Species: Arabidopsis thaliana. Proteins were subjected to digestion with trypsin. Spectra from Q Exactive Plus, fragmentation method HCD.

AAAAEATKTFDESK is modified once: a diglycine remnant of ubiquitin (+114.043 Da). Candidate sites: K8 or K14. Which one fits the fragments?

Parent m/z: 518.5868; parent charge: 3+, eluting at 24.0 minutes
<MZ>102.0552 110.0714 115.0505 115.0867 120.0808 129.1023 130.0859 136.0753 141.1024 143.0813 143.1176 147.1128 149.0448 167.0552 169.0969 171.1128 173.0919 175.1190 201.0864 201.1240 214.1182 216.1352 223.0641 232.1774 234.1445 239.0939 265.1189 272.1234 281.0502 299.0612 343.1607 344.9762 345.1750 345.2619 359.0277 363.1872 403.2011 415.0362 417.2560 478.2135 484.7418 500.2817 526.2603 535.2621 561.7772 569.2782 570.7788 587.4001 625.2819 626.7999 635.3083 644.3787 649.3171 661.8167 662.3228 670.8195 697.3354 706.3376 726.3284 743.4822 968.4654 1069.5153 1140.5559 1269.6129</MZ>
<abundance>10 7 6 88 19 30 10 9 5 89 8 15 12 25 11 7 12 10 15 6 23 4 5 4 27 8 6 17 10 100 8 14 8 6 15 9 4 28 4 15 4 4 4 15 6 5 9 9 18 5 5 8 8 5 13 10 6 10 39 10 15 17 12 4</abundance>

There is a fit between y2 at 234.1445, y5 at 625.2819 and y6 at 726.3284 and K8, and none between y2 at 234.1445, y5 at 625.2819 and y6 at 726.3284 and K14. Result: site K8, AAAAEATK(gg)TFDESK.

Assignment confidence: 0.99
Identified fragments:
147.11 → y1
234.14 → y2
363.19 → y3
478.21 → y4
625.28 → y5
726.33 → y6
968.47 → y7
484.74 → y7 2+
1069.52 → y8
535.26 → y8 2+
1140.56 → y9
570.78 → y9 2+
670.82 → y11 2+
706.34 → y12 2+
143.08 → b2
214.12 → b3
129.10 → y1-H2O
130.09 → y1-NH3
216.14 → y2-H2O
345.18 → y3-H2O
173.09 → y3-H2O 2+
526.26 → y8-H2O 2+
561.78 → y9-H2O 2+
661.82 → y11-H2O 2+
697.34 → y12-H2O 2+
115.09 → a2
201.09 → int AE
272.12 → int AAE
343.16 → int AAAE
102.06 → imm E
120.08 → imm F